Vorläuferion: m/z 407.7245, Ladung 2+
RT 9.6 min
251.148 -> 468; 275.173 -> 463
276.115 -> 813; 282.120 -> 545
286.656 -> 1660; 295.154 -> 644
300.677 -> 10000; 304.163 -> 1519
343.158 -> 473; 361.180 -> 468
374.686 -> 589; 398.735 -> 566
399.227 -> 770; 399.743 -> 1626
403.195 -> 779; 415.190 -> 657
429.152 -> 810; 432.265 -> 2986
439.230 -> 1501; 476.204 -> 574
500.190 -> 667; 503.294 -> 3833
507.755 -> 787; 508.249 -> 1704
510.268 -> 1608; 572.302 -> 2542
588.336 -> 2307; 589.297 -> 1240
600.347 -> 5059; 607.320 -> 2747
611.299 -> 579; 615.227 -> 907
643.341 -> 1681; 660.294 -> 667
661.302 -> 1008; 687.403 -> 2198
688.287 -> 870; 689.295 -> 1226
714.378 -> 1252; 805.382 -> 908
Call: VDPAGVTR - 0.85
Modifications: none | Molecular formula: C34H59N11O12 | Calculated monoisotopic mass: 813.4345 Da | Explained intensity: 31% | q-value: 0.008
Annotated peaks:
y6++	300.677
y5	503.294
y6	600.347
Probably co-isolated: GHSM(ox)ADPATYR (3+, m/z 407.85): b3 282.120, b4 429.152, y3 439.230, b5 500.190, y4 510.268, y5 607.320

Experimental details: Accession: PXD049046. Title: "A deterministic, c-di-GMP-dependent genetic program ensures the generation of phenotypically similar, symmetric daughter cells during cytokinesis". The analysed material came from Myxococcus xanthus. The sample: material: cells; treatment: biotin 100 µM and cephalexin 35 µg/ml; time: 4 h; medium: 1% CTT liquid medium; extract: streptavidin enrichment of biotinylated proteins, on-bead tryptic digest. Cleavage enzyme: trypsin. Spectra were acquired by HCD fragmentation; the instrument was Orbitrap Exploris 480.